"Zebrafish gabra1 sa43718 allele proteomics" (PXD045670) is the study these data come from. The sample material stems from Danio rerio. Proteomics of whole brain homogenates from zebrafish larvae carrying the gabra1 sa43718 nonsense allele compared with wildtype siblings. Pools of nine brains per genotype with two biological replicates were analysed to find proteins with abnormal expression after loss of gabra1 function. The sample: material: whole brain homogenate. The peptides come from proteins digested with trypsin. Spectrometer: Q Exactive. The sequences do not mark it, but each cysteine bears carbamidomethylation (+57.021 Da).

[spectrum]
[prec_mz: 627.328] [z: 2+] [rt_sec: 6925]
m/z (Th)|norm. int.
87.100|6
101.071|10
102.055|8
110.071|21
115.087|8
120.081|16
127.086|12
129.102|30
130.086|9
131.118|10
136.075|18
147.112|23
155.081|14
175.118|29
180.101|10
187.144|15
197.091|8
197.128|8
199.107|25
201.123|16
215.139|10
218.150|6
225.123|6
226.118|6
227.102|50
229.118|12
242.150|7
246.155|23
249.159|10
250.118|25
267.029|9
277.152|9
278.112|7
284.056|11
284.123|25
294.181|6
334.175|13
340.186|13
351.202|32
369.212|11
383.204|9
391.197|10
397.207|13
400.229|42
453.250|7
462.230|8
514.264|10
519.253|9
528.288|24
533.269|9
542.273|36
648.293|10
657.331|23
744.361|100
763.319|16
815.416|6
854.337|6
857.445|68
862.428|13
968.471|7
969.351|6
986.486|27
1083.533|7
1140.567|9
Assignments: 175.118 [y1], 400.229 [y3], 528.288 [y4], 657.331 [y5], 744.361 [y6], 857.445 [y7], 986.486 [y8], 1083.533 [y9], 542.273 [y9 2+], 1140.567 [y10], 397.207 [b4], 383.204 [y3-NH3], 968.471 [y8-H2O], 533.269 [y9-H2O 2+], 369.212 [a4], 284.123 [internal GPE], 340.186 [internal PEL], 101.071 [immonium Q], 102.055 [immonium E]
ID: LGPELSEQPQR [very high]
Mods: none | Elemental formula: C53H88N16O19 | Theoretical neutral mass: 1252.6412 Da | Matched intensity: 44% | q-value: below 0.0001 | From protein: Ras-related protein Rab-3 (rab3aa, Q6DHJ2) | Precursor neutral mass: 1252.641 Da | Residues the ladder does not order: P9-Q10
Looks chimeric with: LDLM(ox)DEGTDAR/2 at m/z 626.28, with 229.118 [b2], 246.155 [y2], 462.230 [y4], 519.253 [y5], 648.293 [y6], 763.319 [y7]